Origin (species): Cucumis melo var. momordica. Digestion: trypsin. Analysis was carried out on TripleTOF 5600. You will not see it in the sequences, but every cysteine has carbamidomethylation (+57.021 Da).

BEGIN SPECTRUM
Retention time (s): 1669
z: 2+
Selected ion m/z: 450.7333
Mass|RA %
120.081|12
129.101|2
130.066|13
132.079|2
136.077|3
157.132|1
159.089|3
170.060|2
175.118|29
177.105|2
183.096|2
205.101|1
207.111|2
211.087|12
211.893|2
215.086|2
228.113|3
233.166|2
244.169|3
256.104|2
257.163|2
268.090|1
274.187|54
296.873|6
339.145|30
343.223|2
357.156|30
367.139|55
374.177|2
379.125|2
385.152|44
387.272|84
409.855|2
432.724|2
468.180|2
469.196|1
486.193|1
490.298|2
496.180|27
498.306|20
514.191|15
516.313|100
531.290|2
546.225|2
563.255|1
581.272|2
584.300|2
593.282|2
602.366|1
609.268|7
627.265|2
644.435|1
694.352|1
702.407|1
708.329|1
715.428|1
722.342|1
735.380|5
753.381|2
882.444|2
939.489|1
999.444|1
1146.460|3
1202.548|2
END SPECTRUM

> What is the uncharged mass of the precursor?
899.452 Da, obtained as 2 × (m/z − 1.00728).

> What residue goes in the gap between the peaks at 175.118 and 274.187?
A difference of 99.069 is observed; it matches valine (V), residue mass 99.068.

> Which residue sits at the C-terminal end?
It is arginine (R).

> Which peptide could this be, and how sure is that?
[-17.0265]-QSWEIVR, 99%

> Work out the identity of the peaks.
159.089 → W immonium
175.118 → y1
257.163 → y2-NH3
274.187 → y2
357.156 → a3
367.139 → b3-H2O
385.152 → b3
387.272 → y3
496.180 → b4-H2O
498.306 → y4-H2O
514.191 → b4
516.313 → y4
609.268 → b5-H2O
708.329 → b6-H2O

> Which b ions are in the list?
b3 and b4.

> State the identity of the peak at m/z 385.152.
The peak at m/z 385.152 is the ion b3, which here means the first 3 residues (QSW), charge 1+.

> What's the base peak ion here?
What appears at m/z 516.313 is y4, namely the last 4 residues (EIVR), charge 1+.